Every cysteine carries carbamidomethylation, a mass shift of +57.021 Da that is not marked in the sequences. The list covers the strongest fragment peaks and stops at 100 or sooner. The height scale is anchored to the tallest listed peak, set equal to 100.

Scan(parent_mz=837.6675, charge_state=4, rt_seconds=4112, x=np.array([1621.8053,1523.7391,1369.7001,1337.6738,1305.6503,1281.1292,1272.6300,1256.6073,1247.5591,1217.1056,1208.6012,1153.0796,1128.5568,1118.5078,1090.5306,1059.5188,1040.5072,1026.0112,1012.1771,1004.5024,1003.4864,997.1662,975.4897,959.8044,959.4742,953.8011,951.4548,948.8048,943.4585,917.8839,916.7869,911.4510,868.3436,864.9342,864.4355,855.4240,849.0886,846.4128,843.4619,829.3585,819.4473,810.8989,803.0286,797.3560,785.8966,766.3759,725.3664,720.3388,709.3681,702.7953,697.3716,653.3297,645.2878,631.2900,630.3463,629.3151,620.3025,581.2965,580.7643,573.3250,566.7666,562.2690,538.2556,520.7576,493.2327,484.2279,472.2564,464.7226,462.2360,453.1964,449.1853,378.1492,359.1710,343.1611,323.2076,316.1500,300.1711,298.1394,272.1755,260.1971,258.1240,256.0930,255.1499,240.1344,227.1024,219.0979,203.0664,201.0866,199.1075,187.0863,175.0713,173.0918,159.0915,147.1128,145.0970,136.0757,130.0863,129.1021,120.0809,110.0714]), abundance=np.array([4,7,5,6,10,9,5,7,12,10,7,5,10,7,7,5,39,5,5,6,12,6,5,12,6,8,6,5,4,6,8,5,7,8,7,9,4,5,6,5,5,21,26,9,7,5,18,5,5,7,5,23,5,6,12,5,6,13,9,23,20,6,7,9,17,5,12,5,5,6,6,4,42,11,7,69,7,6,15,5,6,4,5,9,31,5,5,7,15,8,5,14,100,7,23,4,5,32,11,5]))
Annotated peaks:
* 110.0714 = H immonium
* 145.0970 = a2
* 159.0915 = W immonium
* 173.0918 = b2
* 201.0866 = y2-18
* 219.0979 = y2
* 298.1394 = y3-18
* 316.1500 = y3
* 323.2076 = int. KPP
* 359.1710 = b3
* 453.1964 = int. PPEE
* 472.2564 = b4
* 520.7576 = y9(2+)
* 581.2965 = int. PPEEK
* 725.3664 = int. PPKECL
* 810.8989 = y14(2+)
* 846.4128 = y7
* 855.4240 = b17-18(2+)
* 864.4355 = b17(2+)
* 864.9342 = b17(2+) isotope
* 916.7869 = y26(3+)
* 943.4585 = y8
* 959.4742 = y27(3+)
* 959.8044 = y27(3+) isotope
* 997.1662 = y28(3+)
* 1026.0112 = b20(2+)
* 1040.5072 = y9
* 1090.5306 = b21(2+)
* 1523.7391 = y13
Assignment: TAWLQGAGPHRPAPGETPPEEKPPKECLPEA 90%
Calculated mass: 3346.6405 Da
Matched intensity: 44%
Bond coverage: 13 of 30
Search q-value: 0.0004
Source protein: Rod outer segment membrane protein 1 (ROM1, P52205)
Protein positions: 321-351
Organism: Bos taurus
Order not shown by the fragments: T1-A2, G6-T17, P19-E20, K25-L28, E30-A31

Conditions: Sample origin: Bos taurus. Sample details: material: rod outer segment membranes. The peptides result from digestion with trypsin. Peptides were fragmented with HCD and the spectra were recorded on Orbitrap Exploris 480.